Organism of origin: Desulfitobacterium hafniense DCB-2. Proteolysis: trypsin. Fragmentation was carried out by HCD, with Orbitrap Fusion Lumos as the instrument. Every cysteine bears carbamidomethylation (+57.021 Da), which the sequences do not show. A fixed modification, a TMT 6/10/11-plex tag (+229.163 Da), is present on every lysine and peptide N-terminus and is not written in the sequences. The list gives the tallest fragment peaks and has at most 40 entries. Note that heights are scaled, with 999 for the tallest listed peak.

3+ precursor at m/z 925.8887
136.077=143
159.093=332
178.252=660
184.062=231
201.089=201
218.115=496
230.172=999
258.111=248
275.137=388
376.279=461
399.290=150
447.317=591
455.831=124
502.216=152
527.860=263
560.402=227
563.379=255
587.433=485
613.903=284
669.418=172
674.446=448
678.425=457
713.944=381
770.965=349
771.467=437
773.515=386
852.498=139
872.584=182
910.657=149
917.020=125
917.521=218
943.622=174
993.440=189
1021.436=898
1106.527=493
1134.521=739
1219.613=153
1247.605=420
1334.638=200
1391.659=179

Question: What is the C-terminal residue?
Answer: That is lysine (K).

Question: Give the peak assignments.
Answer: [(376.279, "y1"), (447.317, "y2"), (560.402, "y3"), (674.446, "y4"), (773.515, "y5"), (872.584, "y6"), (943.622, "y7"), (587.433, "b1"), (399.290, "b3 2+"), (910.657, "b4"), (455.831, "b4 2+"), (527.860, "b6 2+"), (563.379, "b7 2+"), (613.903, "b8 2+"), (678.425, "b9 2+"), (713.944, "b10 2+"), (770.965, "b11 2+"), (852.498, "b12 2+"), (917.020, "b13 2+"), (669.418, "b9-H2O 2+"), (201.089, "int. EA"), (136.077, "Imm-Y"), (230.172, "tag ion"), (771.467, "b11 2+ M+1"), (917.521, "b13 2+ M+1")]

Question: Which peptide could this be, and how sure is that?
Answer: KPLIGSATEANYEAVVNLAK
Posterior probability: 99%